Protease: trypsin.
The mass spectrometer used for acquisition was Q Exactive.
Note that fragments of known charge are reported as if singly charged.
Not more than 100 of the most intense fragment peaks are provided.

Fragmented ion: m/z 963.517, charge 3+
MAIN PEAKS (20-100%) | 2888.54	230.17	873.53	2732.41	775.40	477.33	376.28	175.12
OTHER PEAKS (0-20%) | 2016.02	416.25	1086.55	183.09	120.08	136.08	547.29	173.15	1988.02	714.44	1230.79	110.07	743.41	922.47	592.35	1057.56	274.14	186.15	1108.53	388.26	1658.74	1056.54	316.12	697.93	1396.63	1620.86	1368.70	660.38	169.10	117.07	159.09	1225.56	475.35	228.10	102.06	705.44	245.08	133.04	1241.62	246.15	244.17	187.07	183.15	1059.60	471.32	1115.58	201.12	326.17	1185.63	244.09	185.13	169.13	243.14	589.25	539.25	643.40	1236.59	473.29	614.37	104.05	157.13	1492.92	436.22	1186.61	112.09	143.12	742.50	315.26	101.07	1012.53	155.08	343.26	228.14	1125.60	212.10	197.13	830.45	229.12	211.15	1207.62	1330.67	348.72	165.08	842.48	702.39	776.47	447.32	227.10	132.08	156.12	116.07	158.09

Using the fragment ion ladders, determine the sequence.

With m/z 963.517 and charge 3+, the precursor has a neutral mass of 2887.529 Da.

y ions: C-terminus first, starting mass water plus a proton (19.018):
y1 376.28: +357.26 = K(+229.16)
y2 477.33: +101.05 = T
y3 592.35: +115.02 = D
y4 705.44: +113.09 = L/I
y5 776.47: +71.03 = A
y6 873.53: +97.06 = P
y7 1230.79: +357.26 = K(+229.16)
y9 1492.92: +262.13 = a gap consistent with V + Y
From the last y ion up to MH+: 1395.62 = an open gap

Start at 1.007 (a proton) and follow the b series from the N-terminus:
b1 416.25: +415.24 = W with the terminal +229.16
b2 547.29: +131.04 = M
b3 660.38: +113.09 = L/I
b4 775.40: +115.02 = D
b5 922.47: +147.07 = F
b ion 1108.53: +186.06 = a gap consistent with W, or A + D, or E + G
b ion 1236.59: +128.06 = a gap consistent with Q, or A + G
b ion 1396.63: +160.04 = C(+57.02)
b ion 2016.02: +619.39 = an open gap

The steps fix [TMT6plex]-WMLDF[186.06 Da][128.06 Da]C[Carbamidomethyl][262.13 Da]K[TMT6plex]PALDTK[TMT6plex], where a mass stands for residues that they leave open. Each L may be isoleucine.

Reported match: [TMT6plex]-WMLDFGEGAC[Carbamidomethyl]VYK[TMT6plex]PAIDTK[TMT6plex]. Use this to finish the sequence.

186.06: GE, 186.064 by calculation
128.06: GA, 128.059 by calculation
262.13: VY, 262.132 by calculation
The whole peptide comes to 2887.522 Da, against 2887.529 measured.

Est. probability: 99%
Fragment ions:
376.28 → y1 +K[TMT6plex]
477.33 → y2 +T
592.35 → y3 +D
705.44 → y4 +I
776.47 → y5 +A
873.53 → y6 +P
1230.79 → y7 +K[TMT6plex]
1492.92 → y9 +VY
416.25 → b1 +[TMT6plex]-W
547.29 → b2 +M
660.38 → b3 +L
775.40 → b4 +D
922.47 → b5 +F
1108.53 → b7 +GE
1236.59 → b9 +GA
1396.63 → b10 +C[Carbamidomethyl]
1658.74 → b12 +VY
2016.02 → b13 +K[TMT6plex]
388.26 → a1
1988.02 → a13
2888.54 → precursor
244.09 → internal-GEG
102.06 → E immonium
104.05 → M immonium
120.08 → F immonium
133.04 → C(cam) immonium
136.08 → Y immonium
159.09 → W immonium
230.17 → whole tag